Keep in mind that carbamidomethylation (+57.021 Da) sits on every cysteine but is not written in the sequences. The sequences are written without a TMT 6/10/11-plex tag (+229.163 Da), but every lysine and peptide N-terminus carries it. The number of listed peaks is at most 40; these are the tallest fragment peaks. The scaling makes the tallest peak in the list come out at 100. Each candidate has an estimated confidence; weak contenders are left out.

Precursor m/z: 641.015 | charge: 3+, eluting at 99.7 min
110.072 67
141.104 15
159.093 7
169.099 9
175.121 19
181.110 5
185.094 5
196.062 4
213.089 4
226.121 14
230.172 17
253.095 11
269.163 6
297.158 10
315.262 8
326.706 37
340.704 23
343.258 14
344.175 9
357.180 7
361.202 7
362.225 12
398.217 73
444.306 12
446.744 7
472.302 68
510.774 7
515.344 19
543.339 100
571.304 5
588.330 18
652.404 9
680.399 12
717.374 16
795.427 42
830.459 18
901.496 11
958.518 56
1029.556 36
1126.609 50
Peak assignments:
immonium H: 110.072
int(PA-CO): 141.104
immonium W: 159.093
int(PA): 169.099
y1: 175.121
int(DP-CO): 185.094
int(DP): 213.089
int(PAG): 226.121
intact tag: 230.172
int(HD): 253.095
int(PAGA): 297.158
a1: 315.262
b4++: 340.704
b1: 343.258
y2-NH3: 344.175
int(LEN): 357.180
y2: 361.202
b5++: 398.217
a2: 444.306
b6++: 446.744
b2: 472.302
b8++: 510.774
a3: 515.344
b3: 543.339
y4-NH3: 571.304
y4: 588.330
a4: 652.404
b4: 680.399
y5: 717.374
b5: 795.427
y6: 830.459
y7: 901.496
y8: 958.518
y9: 1029.556
y10: 1126.609
Ranked matches:
1. LEAHDPAGALENLWR: 0.99
Mods: only the fixed ones; Calculated monoisotopic mass: 1920.0057 Da; Bonds covered: 13 of 14; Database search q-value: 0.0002; Protein: Methionine--tRNA ligase (metG, B8FY31); Position in protein: 398-412; Precursor neutral mass: 1920.023 Da; Order not shown by the fragments: N12-L13

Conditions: Sample: Desulfitobacterium hafniense DCB-2. The sample: strain: DCB-2; material: cells; extract: OFF-Gel peptide fraction; fraction: 02. Protease: trypsin. Spectra from Orbitrap Fusion Lumos, fragmentation method HCD.